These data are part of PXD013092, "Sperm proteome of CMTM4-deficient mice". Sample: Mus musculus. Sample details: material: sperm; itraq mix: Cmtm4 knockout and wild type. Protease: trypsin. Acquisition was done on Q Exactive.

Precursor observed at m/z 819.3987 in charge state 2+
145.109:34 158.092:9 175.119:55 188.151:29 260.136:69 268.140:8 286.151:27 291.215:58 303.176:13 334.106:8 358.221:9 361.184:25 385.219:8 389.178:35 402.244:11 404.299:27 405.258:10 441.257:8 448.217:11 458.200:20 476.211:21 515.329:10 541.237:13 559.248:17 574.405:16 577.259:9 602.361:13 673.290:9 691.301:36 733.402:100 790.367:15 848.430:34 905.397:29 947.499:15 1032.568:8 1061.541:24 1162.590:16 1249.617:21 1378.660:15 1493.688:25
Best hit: (+144.10)-DESTNVDMSLVQR
Match confidence: confident
Other candidates: none close
PTMs: an iTRAQ 4-plex tag on the N-terminus | Chemical formula: C63[13C]3H112N19[15N]O26S | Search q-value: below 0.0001 | Measured neutral mass: 1636.783 Da | Order not fixed by the main ion series: none
Matched peaks: tag ion 145.109, y1-NH3+ 158.092, y1+ 175.119, b1+ 260.136, y2-NH3+ 286.151, y2+ 303.176, int DMS 334.106, a2+ 361.184, y3-NH3+ 385.219, b2+ 389.178, y3+ 402.244, a3+ 448.217, b3-H2O+ 458.200, b3+ 476.211, y4+ 515.329, b4-H2O+ 559.248, b4+ 577.259, y5+ 602.361, b5-H2O+ 673.290, b5+ 691.301, y6+ 733.402, b6+ 790.367, y7+ 848.430, b7+ 905.397, y8+ 947.499, y9+ 1061.541, y10+ 1162.590, y11+ 1249.617, y12+ 1378.660